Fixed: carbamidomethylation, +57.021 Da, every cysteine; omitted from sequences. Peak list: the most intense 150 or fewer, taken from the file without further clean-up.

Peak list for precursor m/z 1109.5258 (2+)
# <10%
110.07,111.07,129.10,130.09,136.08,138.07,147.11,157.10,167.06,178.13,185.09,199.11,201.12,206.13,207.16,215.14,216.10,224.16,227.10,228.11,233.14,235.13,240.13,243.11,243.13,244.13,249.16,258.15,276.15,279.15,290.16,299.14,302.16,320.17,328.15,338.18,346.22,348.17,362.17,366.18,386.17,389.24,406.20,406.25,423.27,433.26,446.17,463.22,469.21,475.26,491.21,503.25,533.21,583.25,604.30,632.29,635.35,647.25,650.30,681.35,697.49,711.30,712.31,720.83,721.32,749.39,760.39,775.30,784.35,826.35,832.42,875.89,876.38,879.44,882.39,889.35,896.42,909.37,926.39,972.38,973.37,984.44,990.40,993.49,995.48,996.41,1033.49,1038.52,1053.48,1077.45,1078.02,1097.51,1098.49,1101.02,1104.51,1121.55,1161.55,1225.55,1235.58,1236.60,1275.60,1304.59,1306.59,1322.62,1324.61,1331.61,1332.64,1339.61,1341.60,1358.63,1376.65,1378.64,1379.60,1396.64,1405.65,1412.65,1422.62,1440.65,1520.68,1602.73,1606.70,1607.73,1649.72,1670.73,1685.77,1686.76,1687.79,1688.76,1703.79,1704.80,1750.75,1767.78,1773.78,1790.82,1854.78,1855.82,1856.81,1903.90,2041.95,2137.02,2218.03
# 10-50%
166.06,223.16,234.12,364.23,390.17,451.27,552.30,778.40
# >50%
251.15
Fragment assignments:
147.11: y1
276.15: y2
389.24: y3
552.30: y4
681.35: y5
778.40: y6
879.44: y7
993.49: y8
1121.55: y9
1235.58: y10
1322.62: y11
1670.73: y14
1767.78: y15
251.15: b2
364.23: b3
451.27: b4
635.35: b6
749.39: b7
896.42: b8
1097.51: b10
1225.55: b11
1339.61: b12
1440.65: b13
720.83: b13++
129.10: y1-H2O
130.09: y1-NH3
258.15: y2-H2O
760.39: y6-H2O
1104.51: y9-NH3
1703.79: y15-CH4SO
1750.75: y15-NH3
875.89: y15-NH3++
1790.82: y16-CH4SO
1903.90: y17-CH4SO
233.14: b2-H2O
346.22: b3-H2O
433.26: b4-H2O
1275.60: b12-CH4SO
1376.65: b13-CH4SO
712.31: b13-NH3++
1520.68: b14-NH3
1649.72: b15-NH3
223.16: a2
423.27: a4
1101.02: p-NH3++
2218.03: p
157.10: int SP-CO
185.09: int SP
199.11: int TP
201.12: int IS
215.14: int LE-CO
216.10: int NT
227.10: int PE
243.11: int NQ
243.13: int LE
299.14: int PSN
320.17: int HIS-H2O
328.15: int TPE
338.18: int HIS
386.17: int SPSN
390.17: int PEY
406.20: int EYL
446.17: int PSNM(ox)
491.21: int TPEY
503.25: int PEYL
533.21: int PSNM(ox)S
632.29: int PEYLE
647.25: int PSNM(ox)SN
110.07: Imm-H
136.08: Imm-Y
111.07: Imm-H 13C
224.16: a2 13C
228.11: int PE 13C
1704.80: y15-CH4SO 13C
Candidate peptides:
1. LHISPSNM(ox)SNQNTPEYLEK, 99%
PTMs: oxidation on M8
Elemental formula: C94H148N26O34S
Order not shown by the fragments: L1-H2

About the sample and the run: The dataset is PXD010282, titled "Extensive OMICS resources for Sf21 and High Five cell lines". Organisms in this study: Spodoptera frugiperda and Trichoplusia ni. Conditions of this sample: strain: Sf21; material: cells; extract: tryptic peptides, high pH reversed-phase prefractionated; method: MaxQuant Andromeda peak list, HCD FTMS. The digesting enzyme was trypsin. Fragment m/z values are singly charged equivalents where a charge could be assigned, and as recorded otherwise.